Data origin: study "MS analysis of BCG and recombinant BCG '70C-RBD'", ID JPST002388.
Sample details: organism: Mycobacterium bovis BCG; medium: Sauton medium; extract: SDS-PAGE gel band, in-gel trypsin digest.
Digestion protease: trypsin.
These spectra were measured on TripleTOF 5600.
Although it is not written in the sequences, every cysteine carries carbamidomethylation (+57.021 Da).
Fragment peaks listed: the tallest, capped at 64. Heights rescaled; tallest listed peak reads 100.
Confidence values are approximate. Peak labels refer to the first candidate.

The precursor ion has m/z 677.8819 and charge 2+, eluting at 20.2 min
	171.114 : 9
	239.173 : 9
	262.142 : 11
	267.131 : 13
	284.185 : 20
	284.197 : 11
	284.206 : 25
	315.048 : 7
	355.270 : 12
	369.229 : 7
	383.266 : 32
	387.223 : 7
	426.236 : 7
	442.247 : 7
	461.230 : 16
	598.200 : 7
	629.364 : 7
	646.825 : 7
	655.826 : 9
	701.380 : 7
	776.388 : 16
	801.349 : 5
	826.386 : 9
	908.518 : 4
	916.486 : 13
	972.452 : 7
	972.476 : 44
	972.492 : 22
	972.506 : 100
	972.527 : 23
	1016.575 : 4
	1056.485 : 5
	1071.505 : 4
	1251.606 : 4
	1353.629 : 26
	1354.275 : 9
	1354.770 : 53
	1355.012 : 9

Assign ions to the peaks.
262.142 [y(2)], 461.230 [y(4)], 776.388 [y(7)], 972.506 [y(9)], 171.114 [b(2)], 284.197 [b(3)], 383.266 [b(4)], 355.270 [a(4)], 1354.770 [precursor]

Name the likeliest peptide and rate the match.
{"GLLVPVVTDAQDK": "99%"}